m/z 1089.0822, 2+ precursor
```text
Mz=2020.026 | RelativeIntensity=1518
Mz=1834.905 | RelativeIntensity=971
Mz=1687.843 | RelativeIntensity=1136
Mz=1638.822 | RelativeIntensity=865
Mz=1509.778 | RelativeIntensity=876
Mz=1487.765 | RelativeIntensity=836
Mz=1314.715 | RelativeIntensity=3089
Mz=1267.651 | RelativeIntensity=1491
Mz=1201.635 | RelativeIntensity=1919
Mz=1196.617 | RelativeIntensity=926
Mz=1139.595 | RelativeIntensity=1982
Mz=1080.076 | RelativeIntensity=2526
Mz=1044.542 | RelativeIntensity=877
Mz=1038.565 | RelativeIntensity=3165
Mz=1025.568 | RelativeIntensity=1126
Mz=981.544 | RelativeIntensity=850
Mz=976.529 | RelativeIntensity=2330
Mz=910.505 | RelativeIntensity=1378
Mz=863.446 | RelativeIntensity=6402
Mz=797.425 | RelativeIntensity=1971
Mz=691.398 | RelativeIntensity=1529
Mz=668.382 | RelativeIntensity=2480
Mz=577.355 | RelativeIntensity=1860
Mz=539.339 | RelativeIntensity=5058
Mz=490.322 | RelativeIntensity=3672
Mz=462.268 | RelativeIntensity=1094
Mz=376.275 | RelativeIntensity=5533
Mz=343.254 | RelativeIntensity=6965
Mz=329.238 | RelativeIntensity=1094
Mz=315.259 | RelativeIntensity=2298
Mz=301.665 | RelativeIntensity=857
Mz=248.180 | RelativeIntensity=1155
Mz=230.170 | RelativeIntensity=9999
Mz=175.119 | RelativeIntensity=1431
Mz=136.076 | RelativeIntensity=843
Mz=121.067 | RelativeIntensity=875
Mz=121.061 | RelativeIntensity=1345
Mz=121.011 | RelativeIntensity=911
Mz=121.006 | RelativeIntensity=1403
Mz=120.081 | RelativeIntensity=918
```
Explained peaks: imm. F (120.081), imm. Y (136.076), cleaved tag (230.170), a1 (315.259), b1 (343.254), y1 (376.275), b2 (490.322), y2 (539.339), b3 (577.355), y3 (668.382), b4 (691.398), y4 (797.425), b6 (863.446), y5 (910.505), b7 (976.529), y6 (981.544), y7 (1038.565), prec-H2O++ (1080.076), b8 (1139.595), b9 (1196.617), y8 (1201.635), b10 (1267.651), y9 (1314.715), b12 (1509.778), b13 (1638.822), y13 (1687.843), y14 (1834.905)
Best match: (tmt)-LFSNGDLYGALEEYK(tmt)
Conf.: confident, 99%
Not ruled out: n/a
Mods: a TMT 6/10/11-plex tag on the N-terminus and a TMT 6/10/11-plex tag on K15 | Chemical formula: C95[13C]8H155N19[15N]2O30 | Calculated monoisotopic mass: 2176.1458 Da | Error: +1.9 ppm | Cleavages seen: 13 of 14 | Neutral mass: 2176.150 Da | Order taken from the database: G5-D6

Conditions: Sample organism: Oceanidesulfovibrio marinus. Sample details: run type: fraction series; strain: CS1; material: cells. The peptides result from digestion with trypsin. Setup: Q Exactive Plus, HCD.